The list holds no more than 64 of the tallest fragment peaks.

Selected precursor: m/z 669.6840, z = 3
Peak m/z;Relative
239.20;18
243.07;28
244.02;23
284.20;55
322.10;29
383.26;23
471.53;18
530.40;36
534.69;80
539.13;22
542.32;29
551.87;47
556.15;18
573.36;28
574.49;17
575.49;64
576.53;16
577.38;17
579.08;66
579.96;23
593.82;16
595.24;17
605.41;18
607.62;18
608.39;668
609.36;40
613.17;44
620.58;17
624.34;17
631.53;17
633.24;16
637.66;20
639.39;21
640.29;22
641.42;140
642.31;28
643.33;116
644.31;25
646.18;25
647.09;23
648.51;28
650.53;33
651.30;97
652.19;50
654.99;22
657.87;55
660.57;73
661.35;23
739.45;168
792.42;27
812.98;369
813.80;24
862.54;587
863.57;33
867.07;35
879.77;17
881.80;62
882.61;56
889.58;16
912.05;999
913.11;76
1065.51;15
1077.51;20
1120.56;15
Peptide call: AIVVM(+15.99)YVIC(+57.02)WLPYHAR
Assignment confidence: confident
Modifications: oxidation on M5 and carbamidomethylation on C9; Molecular formula: C95H143N23O21S2; Theoretical neutral mass: 2006.0270 Da; Matched intensity: 65%; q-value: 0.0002; Precursor neutral mass: 2006.030 Da; Order taken from the database: A1-I2, V4-M5, W10-L11, P12-R16
Annotation: 643.33 [y5], 551.87 [y8++ +C(+57.02)WL], 608.39 [y9++ +I], 657.87 [y10++ +V], 862.54 [y13++ +VM(+15.99)Y], 912.05 [y14++ +V], 284.20 [b3 +AIV], 530.40 [b5 +VM(+15.99)], 792.42 [b7 +YV], 1065.51 [b9 +IC(+57.02)], 739.45 [y11++ or y6-NH3], 812.98 [y12++ or b13++], 644.31 [y5 isotope]

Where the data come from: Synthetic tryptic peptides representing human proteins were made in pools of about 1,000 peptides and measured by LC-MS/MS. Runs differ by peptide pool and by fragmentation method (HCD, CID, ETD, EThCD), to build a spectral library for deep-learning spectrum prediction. Experimental condition: run type: standard; material: synthetic tryptic peptide pool. Peptides were fragmented with CID and the spectra were recorded on Orbitrap Fusion ETD. The fragment scans are low resolution (about ±0.5 m/z). Material: synthetic peptides.